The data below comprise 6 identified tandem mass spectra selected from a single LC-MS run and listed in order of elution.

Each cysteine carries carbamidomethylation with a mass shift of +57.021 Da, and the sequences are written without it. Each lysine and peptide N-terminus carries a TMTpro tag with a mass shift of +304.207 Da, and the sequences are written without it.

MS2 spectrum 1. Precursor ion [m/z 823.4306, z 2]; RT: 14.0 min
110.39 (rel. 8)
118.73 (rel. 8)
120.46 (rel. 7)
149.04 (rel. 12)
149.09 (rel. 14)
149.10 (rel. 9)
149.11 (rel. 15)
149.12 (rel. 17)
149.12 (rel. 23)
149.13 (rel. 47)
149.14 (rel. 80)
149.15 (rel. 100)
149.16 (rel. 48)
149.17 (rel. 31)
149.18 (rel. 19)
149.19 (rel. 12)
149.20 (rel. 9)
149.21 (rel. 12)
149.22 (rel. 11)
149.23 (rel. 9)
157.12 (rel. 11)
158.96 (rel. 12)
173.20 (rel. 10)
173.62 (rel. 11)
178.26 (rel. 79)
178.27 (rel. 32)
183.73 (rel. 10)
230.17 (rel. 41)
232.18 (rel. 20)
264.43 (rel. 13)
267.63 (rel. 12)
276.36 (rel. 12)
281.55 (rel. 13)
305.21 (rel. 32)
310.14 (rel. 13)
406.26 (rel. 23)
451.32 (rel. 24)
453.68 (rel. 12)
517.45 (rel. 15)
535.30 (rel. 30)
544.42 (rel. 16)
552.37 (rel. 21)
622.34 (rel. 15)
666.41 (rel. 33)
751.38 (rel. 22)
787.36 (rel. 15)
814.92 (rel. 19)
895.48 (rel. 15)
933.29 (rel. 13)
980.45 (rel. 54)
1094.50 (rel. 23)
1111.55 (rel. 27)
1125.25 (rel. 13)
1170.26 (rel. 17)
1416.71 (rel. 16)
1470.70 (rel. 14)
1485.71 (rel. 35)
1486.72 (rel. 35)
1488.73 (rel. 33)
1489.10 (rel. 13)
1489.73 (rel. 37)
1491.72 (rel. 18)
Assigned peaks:
451.32 → y_1
552.37 → y_2
666.41 → y_3
895.48 → y_5
1111.55 → y_7
406.26 → b_1
535.30 → b_2
622.34 → b_3
751.38 → b_4
980.45 → b_6
1094.50 → b_7
814.92 → parent-NH3²⁺
305.21 → intact tag
Peptide: TESENDNTK
Confidence: confident
Also possible: none close
Share of listed intensity explained: 24%
Protein match: PDZ and LIM domain protein 5 (Pdlim5, Q8CI51)
Species: Mus musculus
Observed mass: 1644.847 Da

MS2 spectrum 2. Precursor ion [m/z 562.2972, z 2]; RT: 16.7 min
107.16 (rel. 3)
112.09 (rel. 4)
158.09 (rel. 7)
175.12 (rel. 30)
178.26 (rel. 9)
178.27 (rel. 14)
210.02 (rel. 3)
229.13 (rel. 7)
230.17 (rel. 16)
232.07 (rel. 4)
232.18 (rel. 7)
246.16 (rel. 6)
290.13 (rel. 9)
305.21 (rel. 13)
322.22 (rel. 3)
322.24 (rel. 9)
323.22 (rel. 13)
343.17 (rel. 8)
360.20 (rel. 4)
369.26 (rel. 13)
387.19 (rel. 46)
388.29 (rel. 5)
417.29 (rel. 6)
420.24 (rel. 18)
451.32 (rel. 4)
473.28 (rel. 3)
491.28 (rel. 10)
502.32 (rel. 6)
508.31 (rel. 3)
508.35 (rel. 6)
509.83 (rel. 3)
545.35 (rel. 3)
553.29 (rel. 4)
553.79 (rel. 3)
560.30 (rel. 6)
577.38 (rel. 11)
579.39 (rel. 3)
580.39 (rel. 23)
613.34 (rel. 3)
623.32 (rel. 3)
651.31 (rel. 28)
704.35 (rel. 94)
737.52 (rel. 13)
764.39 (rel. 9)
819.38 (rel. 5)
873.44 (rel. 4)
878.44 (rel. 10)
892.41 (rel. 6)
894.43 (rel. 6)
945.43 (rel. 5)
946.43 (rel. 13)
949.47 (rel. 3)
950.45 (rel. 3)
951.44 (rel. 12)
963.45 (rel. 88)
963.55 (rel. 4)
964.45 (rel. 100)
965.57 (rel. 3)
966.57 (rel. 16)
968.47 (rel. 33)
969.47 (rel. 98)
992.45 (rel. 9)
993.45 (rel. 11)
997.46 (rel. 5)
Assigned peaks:
175.12 → y_1
246.16 → y_2
360.20 → y_3
473.28 → y_4
704.35 → y_6
420.24 → b_1
491.28 → b_2
651.31 → b_3
764.39 → b_4
878.44 → b_5
949.47 → b_6
158.09 → y_1-NH3
229.13 → y_2-NH3
343.17 → y_3-NH3
623.32 → a_3
553.29 → parent-H2O²⁺
553.79 → parent-NH3²⁺
112.09 → imm(R-NH3)
305.21 → intact tag
Peptide: DACLNAR
Confidence: confident
Also possible: none close
Share of listed intensity explained: 28%
Protein match: Sarcoplasmic/endoplasmic reticulum calcium ATPase 2 (Atp2a2, O55143)
Species: Mus musculus
Observed mass: 1122.580 Da

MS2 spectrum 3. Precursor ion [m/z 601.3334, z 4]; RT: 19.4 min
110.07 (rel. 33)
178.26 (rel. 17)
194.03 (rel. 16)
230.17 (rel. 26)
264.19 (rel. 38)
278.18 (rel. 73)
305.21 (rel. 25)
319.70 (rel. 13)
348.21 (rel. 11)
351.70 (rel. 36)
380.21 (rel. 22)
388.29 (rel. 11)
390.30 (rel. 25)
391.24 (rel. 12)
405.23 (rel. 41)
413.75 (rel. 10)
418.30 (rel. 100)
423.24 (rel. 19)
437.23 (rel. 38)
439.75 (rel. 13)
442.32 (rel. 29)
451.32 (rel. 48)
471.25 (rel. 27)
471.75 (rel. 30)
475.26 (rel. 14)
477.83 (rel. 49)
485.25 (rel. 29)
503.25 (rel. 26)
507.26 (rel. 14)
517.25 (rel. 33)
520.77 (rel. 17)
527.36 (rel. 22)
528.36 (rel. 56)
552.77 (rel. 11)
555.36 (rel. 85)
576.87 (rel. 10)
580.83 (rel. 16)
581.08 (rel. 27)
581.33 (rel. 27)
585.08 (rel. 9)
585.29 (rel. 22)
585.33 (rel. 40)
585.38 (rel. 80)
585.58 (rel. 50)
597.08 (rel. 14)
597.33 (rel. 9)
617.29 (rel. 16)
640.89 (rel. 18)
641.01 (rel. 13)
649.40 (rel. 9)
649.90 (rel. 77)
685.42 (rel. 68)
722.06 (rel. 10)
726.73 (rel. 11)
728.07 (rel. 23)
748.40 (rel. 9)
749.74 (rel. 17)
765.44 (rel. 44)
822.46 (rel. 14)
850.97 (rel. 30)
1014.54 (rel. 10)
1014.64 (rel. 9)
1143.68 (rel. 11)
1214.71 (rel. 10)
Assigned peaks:
451.32 → y_1
442.32 → y_2²⁺
477.83 → y_3²⁺
528.36 → y_4²⁺
585.38 → y_5²⁺
649.90 → y_6²⁺
685.42 → y_7²⁺
765.44 → y_8²⁺
822.46 → y_9²⁺
850.97 → y_10²⁺
418.30 → b_1
555.36 → b_2
278.18 → b_2²⁺
351.70 → b_3²⁺
380.21 → b_4²⁺
437.23 → b_5²⁺
517.25 → b_6²⁺
552.77 → b_7²⁺
617.29 → b_8²⁺
576.87 → y_5-NH3²⁺
640.89 → y_6-H2O²⁺
390.30 → a_1
527.36 → a_2
585.33 → parent-CH4SO⁴⁺
597.08 → parent-NH3⁴⁺
110.07 → imm(H)
305.21 → intact tag
585.58 → parent-CH4SO⁴⁺ iso1
597.33 → parent-NH3⁴⁺ iso1
Peptide: IHM(ox)GNCAENTAKK
Confidence: confident
Also possible: none close
Share of listed intensity explained: 65%
Protein match: Acetyl-CoA acetyltransferase, mitochondrial (Acat1, Q8QZT1)
Species: Mus musculus
Observed mass: 2401.304 Da

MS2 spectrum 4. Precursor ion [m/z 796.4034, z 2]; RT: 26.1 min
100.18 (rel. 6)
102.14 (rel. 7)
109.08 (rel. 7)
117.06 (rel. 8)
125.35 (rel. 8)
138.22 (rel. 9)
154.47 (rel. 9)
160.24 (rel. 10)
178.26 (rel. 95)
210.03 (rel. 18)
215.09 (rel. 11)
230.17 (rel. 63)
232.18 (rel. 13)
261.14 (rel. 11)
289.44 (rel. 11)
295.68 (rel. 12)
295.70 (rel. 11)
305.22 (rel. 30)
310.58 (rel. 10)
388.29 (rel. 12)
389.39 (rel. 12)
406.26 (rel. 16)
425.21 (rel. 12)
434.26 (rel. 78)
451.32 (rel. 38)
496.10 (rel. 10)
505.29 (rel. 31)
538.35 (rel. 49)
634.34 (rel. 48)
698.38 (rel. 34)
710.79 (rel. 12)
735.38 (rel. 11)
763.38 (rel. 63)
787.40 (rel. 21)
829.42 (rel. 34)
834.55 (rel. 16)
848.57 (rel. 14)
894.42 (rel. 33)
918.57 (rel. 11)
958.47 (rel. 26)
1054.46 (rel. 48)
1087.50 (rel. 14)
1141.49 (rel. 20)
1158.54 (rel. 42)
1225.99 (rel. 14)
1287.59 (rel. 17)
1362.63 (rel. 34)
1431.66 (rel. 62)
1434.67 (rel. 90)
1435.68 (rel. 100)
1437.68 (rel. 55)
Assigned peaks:
451.32 → y_1
538.35 → y_2
698.38 → y_3
829.42 → y_4
958.47 → y_5
1087.50 → y_6
1158.54 → y_7
434.26 → b_1
505.29 → b_2
634.34 → b_3
763.38 → b_4
894.42 → b_5
1054.46 → b_6
1141.49 → b_7
406.26 → a_1
735.38 → a_4
787.40 → parent-H2O²⁺
305.22 → intact tag
Peptide: EAEEMCSK
Confidence: confident
Also possible: none close
Share of listed intensity explained: 45%
Protein match: N-alpha-acetyltransferase 15, NatA auxiliary subunit (Naa15, Q80UM3)
Species: Mus musculus
Observed mass: 1590.792 Da

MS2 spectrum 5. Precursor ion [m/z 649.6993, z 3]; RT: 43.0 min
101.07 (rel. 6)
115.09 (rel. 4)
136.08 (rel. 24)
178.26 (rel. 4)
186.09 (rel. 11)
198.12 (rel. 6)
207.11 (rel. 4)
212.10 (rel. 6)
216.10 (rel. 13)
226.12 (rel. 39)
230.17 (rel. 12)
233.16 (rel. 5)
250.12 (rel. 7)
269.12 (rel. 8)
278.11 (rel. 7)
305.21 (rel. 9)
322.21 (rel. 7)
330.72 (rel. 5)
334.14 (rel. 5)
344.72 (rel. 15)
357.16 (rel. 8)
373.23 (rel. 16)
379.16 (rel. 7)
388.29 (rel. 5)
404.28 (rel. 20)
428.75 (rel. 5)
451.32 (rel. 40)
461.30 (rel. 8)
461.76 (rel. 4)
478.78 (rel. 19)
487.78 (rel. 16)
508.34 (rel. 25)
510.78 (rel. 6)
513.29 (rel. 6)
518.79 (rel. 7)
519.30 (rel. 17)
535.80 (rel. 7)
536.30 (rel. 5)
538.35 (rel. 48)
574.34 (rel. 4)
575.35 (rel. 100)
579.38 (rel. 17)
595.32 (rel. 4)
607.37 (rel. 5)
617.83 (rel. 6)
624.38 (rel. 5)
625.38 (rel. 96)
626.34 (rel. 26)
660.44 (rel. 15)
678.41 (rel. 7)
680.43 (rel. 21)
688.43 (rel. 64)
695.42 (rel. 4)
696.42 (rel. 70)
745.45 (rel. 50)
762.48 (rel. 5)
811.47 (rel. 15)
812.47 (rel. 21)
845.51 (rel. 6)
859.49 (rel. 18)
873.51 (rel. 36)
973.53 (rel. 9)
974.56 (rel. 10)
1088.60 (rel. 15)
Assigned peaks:
451.32 → y_1
538.35 → y_2
625.38 → y_3
696.42 → y_4
859.49 → y_5
973.53 → y_6
404.28 → b_1
461.30 → b_2
575.35 → b_3
688.43 → b_4
745.45 → b_5
873.51 → b_6
974.56 → b_7
1088.60 → b_8
607.37 → y_3-H2O
678.41 → y_4-H2O
660.44 → a_4
845.51 → a_6
186.09 → GQ internal
216.10 → TN internal
250.12 → NY-CO internal
278.11 → NY internal
379.16 → TNY internal
101.07 → imm(Q)
136.08 → imm(Y)
305.21 → intact tag
Peptide: VGNIGQTNYASSK
Confidence: confident
Also possible: none close
Share of listed intensity explained: 64%
Protein match: (3R)-3-hydroxyacyl-CoA dehydrogenase (Hsd17b8, P50171)
Species: Mus musculus
Observed mass: 1946.076 Da

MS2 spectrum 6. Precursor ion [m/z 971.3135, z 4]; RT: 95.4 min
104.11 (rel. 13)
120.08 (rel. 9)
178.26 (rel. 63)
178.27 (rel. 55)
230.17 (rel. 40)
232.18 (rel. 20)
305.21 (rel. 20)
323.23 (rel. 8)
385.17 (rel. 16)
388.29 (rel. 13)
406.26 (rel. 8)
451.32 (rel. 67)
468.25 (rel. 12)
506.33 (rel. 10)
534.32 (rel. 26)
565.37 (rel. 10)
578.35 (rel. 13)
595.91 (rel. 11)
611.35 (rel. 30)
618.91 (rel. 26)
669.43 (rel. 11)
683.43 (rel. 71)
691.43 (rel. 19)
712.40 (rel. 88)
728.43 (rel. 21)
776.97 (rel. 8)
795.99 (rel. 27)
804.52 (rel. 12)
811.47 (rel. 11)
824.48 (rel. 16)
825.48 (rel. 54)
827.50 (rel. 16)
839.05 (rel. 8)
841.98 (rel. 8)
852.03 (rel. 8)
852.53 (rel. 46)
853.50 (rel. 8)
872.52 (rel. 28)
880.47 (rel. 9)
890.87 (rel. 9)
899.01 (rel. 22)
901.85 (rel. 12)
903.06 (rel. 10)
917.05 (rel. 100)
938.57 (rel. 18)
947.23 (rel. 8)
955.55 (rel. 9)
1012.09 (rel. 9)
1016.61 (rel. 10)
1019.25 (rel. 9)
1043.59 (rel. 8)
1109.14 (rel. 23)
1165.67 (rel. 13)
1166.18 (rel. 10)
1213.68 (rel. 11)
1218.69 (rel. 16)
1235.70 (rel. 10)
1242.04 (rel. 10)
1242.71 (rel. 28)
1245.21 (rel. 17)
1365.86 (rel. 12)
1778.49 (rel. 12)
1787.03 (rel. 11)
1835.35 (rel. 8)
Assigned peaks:
451.32 → y_1
565.37 → y_2
728.43 → y_3
827.50 → y_4
1043.59 → y_6
1213.68 → y_8
1165.67 → y_15²⁺
534.32 → b_3
776.97 → b_10²⁺
899.01 → b_12²⁺
955.55 → b_13²⁺
1012.09 → b_14²⁺
947.23 → b_19³⁺
1019.25 → b_21³⁺
506.33 → a_3
305.21 → intact tag
Peptide: GATPYGGVKLEDLIVKDGLTDVYNK
Confidence: probable
Also possible: none close
Share of listed intensity explained: 20%
Protein match: Acetyl-CoA acetyltransferase, mitochondrial (Acat1, Q8QZT1)
Species: Mus musculus
Observed mass: 3881.225 Da

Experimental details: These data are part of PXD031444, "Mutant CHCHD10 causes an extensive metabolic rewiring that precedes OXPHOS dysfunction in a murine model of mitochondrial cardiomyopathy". Source organism: Mus musculus. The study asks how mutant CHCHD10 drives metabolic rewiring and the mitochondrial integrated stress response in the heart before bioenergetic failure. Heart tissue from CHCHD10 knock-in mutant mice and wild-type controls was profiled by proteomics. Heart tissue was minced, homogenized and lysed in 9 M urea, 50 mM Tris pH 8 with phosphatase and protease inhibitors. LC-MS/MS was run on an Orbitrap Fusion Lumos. Recorded for this sample: material: heart. Digestion of the proteins employed trypsin. Note that the data were acquired on Orbitrap Fusion Lumos with HCD fragmentation.